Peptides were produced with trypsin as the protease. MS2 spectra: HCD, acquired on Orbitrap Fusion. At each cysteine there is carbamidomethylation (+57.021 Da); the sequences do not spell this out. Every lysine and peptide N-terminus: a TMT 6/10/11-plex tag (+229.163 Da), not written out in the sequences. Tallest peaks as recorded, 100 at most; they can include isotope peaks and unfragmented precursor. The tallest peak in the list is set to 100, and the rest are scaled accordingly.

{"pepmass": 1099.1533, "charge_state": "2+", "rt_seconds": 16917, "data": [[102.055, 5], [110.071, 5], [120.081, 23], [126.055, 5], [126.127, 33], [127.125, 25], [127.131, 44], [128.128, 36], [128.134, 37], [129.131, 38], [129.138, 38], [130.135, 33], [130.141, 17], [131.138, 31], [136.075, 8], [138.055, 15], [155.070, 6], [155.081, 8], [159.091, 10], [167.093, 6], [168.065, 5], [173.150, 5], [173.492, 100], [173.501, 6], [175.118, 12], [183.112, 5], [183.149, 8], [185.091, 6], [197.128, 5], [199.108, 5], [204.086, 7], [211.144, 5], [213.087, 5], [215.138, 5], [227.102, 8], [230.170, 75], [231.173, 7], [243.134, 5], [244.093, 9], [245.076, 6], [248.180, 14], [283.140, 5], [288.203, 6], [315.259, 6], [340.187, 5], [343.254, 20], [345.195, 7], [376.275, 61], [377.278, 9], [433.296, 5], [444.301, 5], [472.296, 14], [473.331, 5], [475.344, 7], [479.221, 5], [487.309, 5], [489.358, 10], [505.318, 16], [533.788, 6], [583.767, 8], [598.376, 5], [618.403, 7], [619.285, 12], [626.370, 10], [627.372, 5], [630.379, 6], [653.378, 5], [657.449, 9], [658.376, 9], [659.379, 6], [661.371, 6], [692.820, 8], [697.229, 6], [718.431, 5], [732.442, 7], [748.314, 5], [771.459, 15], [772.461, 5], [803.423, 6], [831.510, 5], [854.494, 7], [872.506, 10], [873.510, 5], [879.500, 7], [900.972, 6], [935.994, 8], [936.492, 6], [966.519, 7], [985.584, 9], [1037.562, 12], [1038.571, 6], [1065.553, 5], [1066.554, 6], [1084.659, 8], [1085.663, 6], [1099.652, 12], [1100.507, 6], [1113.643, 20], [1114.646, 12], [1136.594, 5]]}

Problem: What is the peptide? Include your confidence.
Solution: LEWLTLVPNAVNLEK
Match probability: 99%

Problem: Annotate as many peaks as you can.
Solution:
y1: 376.28
y2: 505.32
y3: 618.40
y4: 732.44
y5: 831.51
y8: 1113.64
b1: 343.25
b2: 472.30
b3: 658.38
b4: 771.46
b5: 872.51
b6: 985.58
b7: 1084.66
y2-H2O: 487.31
b5-H2O: 854.49
a1: 315.26
a2: 444.30
a3: 630.38
internal-PNA: 283.14
imm(E): 102.06
imm(W): 159.09
tag ion: 230.17
reporter: 126.13
reporter: 127.13
reporter: 127.13
reporter: 128.13
reporter: 128.13
reporter: 129.13
reporter: 129.14
reporter: 130.14
reporter: 130.14
reporter: 131.14
tag ion isotope: 231.17
y1 isotope: 377.28
b3 isotope: 659.38
b4 isotope: 772.46
b5 isotope: 873.51
b7 isotope: 1085.66
y8 isotope: 1114.65

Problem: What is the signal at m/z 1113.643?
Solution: The ion y8 gives the peak at m/z 1113.643; it corresponds to the last 8 residues (PNAVNLEK), charge 1+.

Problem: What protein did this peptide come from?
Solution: Extended synaptotagmin-2 (A0A8D0Q8J8), residues 503 to 517; it is shared, with other genes numbering 10.